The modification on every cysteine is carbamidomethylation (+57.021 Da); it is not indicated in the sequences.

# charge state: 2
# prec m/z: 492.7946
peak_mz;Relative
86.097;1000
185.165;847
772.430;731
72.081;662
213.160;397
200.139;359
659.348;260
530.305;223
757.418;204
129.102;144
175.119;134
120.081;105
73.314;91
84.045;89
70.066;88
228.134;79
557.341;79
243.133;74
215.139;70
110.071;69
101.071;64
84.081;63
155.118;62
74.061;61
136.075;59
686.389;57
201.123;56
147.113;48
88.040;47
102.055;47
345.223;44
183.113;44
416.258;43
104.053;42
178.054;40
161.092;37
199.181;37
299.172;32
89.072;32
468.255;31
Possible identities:
1) VILENAAVR (near certain)
Mods: none | Molecular formula: C43H77N13O13 | Calculated monoisotopic mass: 983.5764 Da | Error: -1.8 ppm | Explained intensity: 69% | Source protein: Coatomer subunit gamma (NEMVEDRAFT_v1g186367, A7S6Q5) | Location: 480-488 | Taxon: Nematostella vectensis
Fragment matches: imm V at 72.081 | imm E-H2O at 84.045 | imm L/I at 86.097 | imm E at 102.055 | y1 at 175.119 | a2 at 185.165 | b2 at 213.160 | int(LE-CO) at 215.139 | int(LE) at 243.133 | y3 at 345.223 | y4 at 416.258 | y5 at 530.305 | y6 at 659.348 | y7 at 772.430

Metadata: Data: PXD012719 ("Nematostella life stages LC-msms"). The sample originates from Nematostella vectensis. Digest: trypsin. Analysis was carried out on Q Exactive. Fragment m/z values are singly charged equivalents where a charge could be assigned, and as recorded otherwise.